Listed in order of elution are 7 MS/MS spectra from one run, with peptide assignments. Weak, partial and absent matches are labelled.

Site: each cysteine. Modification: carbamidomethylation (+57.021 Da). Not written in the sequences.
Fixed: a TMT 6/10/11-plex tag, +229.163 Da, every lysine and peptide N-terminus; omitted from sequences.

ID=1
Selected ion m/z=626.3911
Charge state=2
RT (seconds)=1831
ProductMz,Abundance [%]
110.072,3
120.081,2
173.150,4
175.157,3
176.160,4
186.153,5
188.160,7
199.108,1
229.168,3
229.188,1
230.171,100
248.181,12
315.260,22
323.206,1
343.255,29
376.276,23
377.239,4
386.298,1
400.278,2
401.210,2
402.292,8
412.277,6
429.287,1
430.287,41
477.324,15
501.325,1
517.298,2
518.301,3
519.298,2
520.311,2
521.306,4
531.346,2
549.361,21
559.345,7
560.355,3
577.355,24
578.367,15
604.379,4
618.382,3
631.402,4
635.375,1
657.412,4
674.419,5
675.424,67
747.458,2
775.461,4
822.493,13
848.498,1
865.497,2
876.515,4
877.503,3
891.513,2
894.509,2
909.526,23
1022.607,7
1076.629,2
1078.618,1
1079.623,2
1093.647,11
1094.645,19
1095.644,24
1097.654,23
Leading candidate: LSFPTTK
Estimated confidence: secure, 99%
Fragment annotation:
230.171: cleaved tag
675.424: y4
430.287: b2
343.255: b1
577.355: b3
376.276: y1
909.526: y6
315.260: a1
549.361: a3
578.367: y3
477.324: y2
822.493: y5
402.292: a2
559.345: b3-H2O
412.277: b2-H2O
657.412: y4-H2O
775.461: b5
120.081: Imm-F
747.458: a5
891.513: y6-H2O
199.108: int. PT

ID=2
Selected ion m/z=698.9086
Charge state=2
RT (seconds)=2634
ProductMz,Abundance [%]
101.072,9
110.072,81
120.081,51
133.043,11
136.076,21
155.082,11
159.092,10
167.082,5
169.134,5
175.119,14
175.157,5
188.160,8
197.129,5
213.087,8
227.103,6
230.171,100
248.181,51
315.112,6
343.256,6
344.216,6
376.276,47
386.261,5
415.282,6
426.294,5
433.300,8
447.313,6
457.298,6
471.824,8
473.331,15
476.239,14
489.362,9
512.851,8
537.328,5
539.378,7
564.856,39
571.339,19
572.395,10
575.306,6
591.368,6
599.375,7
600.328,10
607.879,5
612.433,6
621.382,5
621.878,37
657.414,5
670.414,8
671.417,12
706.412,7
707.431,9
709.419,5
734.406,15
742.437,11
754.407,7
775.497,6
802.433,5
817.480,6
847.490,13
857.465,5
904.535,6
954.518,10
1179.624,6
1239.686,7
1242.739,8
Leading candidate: MDVLNAFK isolated at M+1
Estimated confidence: uncertain, 45%
Not ruled out: something else (uncertain, 55%)
Fragment annotation:
230.171: cleaved tag
120.081: Imm-F
376.276: y1
476.239: b2
575.306: b3
802.433: b5

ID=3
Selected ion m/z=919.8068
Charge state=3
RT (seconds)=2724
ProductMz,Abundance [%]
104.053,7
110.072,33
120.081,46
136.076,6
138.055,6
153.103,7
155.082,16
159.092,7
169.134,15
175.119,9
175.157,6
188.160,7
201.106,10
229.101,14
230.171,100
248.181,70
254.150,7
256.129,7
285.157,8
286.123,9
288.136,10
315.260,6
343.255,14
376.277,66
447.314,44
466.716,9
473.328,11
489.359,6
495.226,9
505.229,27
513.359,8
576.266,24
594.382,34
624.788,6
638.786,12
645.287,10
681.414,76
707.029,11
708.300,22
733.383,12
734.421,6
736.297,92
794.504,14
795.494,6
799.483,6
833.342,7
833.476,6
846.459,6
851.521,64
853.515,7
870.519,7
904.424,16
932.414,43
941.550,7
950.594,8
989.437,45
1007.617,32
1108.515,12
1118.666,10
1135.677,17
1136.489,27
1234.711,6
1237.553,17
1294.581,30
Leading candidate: CDACPVGFTGPMVQGVGISFAK isolated at M+1
Estimated confidence: secure, 99%
Fragment annotation:
230.171: cleaved tag
736.297: b4
681.414: y4
376.277: y1
851.521: y6
120.081: Imm-F
989.437: b7
447.314: y2
932.414: b6
594.382: y3
1007.617: y8
1294.581: b10
505.229: b2
576.266: b3
708.300: a4
1135.677: y9
1237.553: b9
155.082: int. GP
904.424: a6
229.101: int. PM
794.504: y5
201.106: int. PM-CO
286.123: int. GPM
950.594: y7
285.157: int. VQG
833.342: b5
256.129: int. TGP
254.150: int. PVG
104.053: Imm-M

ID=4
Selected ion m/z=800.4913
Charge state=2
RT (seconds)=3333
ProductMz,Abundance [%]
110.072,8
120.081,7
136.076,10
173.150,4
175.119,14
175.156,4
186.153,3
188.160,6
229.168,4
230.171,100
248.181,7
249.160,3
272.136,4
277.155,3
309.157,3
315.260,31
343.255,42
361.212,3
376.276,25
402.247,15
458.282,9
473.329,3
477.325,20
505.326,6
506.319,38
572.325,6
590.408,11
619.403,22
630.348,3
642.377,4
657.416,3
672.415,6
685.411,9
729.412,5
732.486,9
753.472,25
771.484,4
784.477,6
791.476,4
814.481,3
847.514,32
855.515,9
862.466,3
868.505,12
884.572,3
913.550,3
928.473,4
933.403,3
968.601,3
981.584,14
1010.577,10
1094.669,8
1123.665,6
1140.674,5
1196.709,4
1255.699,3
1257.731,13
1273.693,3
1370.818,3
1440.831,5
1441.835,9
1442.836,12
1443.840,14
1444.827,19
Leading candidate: IYILDYLTK
Estimated confidence: secure, 99%
Fragment annotation:
230.171: cleaved tag
343.255: b1
506.319: b2
847.514: b5
315.260: a1
753.472: y4
376.276: y1
619.403: b3
477.325: y2
981.584: y6
1257.731: y8
868.505: y5
590.408: y3
136.076: Imm-Y
1010.577: b6
732.486: b4
1094.669: y7
1123.665: b7
277.155: int. YI
249.160: int. YI-CO

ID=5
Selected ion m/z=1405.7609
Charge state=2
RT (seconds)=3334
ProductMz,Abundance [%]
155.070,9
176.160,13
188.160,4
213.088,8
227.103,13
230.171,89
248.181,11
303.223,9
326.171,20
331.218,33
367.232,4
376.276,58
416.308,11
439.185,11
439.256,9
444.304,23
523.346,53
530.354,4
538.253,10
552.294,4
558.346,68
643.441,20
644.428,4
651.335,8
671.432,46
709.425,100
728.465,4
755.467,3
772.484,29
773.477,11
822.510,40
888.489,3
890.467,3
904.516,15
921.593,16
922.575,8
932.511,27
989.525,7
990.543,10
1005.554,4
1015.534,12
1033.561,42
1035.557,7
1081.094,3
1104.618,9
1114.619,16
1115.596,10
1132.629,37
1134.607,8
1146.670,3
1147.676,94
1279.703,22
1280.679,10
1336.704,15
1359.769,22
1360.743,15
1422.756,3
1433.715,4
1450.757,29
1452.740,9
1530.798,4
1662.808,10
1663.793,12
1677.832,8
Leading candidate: TLNLTCTVFGNPDPEVIWFK isolated at M+1
Estimated confidence: secure, 99%
Fragment annotation:
709.425: y3
1147.676: y7
230.171: cleaved tag
558.346: b3
376.276: y1
523.346: y2
671.432: b4
1033.561: b7
822.510: y4
1132.629: b8
331.218: b1
772.484: b5
1450.757: b11
932.511: b6
444.304: b2
1359.769: y9
1279.703: b9
326.171: int. PEV
643.441: a4
1114.619: b8-H2O
1336.704: b10
904.516: a6
227.103: int. PE
439.185: int. PDPE
416.308: a2
538.253: int. PDPEV
1115.596: b8-NH3
439.256: int. PEVI
303.223: a1
213.088: int. PD
651.335: int. PDPEVI
530.354: a3

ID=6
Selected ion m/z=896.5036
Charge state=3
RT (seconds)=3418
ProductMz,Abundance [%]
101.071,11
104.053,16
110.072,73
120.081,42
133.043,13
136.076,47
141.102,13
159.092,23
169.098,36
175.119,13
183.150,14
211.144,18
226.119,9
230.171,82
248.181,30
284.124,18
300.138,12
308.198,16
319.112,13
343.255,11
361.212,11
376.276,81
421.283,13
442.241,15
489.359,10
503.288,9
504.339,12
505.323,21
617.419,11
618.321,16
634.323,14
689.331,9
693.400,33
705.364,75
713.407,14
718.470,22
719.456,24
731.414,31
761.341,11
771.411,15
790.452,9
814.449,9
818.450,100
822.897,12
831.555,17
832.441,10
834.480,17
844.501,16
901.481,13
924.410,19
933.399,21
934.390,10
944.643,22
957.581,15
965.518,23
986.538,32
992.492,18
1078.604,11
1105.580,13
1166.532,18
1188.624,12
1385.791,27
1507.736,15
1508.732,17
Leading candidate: ICMAIPAMAIPPLIMDTLEK isolated at M+1
Estimated confidence: secure, 99%
Fragment annotation:
818.450: b5
230.171: cleaved tag
376.276: y1
705.364: b4
693.400: y10^2+
986.538: b7
1385.791: y10
719.456: y4
965.518: y6
505.323: y2
834.480: y5
308.198: int. IPP
104.053: Imm-M
634.323: b3
133.043: Imm-C(cam)
421.283: int. IPPL
300.138: int. PAM
1188.624: b9
343.255: b1
1078.604: y7
503.288: b2
790.452: a5

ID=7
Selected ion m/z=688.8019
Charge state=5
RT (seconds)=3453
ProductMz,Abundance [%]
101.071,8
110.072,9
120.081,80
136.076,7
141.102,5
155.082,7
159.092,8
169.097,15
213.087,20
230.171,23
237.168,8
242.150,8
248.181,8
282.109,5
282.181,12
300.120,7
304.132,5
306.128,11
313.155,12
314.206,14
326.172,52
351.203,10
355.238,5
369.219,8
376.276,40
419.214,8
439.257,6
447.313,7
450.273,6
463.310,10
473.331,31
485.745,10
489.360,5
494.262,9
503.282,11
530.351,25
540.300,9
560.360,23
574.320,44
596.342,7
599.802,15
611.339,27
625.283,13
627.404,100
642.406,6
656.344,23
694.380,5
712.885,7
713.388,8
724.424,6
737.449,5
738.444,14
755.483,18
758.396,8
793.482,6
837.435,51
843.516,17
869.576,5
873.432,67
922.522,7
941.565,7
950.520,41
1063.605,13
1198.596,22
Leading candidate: WSAPSDPLDILIAGLIPDIPALSVQPGPK isolated at M+1
Estimated confidence: probable, 90%
Fragment annotation:
627.404: y4
873.432: b6
326.172: int. DPL
574.320: b3
376.276: y1
473.331: y2
530.351: y3
230.171: cleaved tag
1198.596: b9
314.206: y4^2+
625.283: int. PSDPLD
282.181: int. IPA
503.282: b2
494.262: int. PDIPA
237.168: y2^2+
242.150: int. IAG
159.092: Imm-W
101.071: Imm-Q
300.120: int. PSD
596.342: int. PALSVQ
941.565: y7
439.257: int. PLDI
282.109: int. PSD-H2O

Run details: This one is from Homo sapiens. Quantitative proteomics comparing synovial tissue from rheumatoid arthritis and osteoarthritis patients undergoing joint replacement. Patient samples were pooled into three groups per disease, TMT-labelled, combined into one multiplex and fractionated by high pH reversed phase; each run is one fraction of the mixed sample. Synovial tissue lysed in SDT buffer (SDS, Tris, DTT), trypsin digestion, TMT labelling, high pH reversed-phase fractionation into fractions, LC-MS/MS on Q Exactive. The sample: run type: fraction series; material: synovial tissue; mixed groups: rheumatoid arthritis pools and osteoarthritis pools; extract: high pH reversed-phase peptide fraction. Proteolysis: trypsin. Tandem mass spectra were obtained on Q Exactive by means of HCD fragmentation.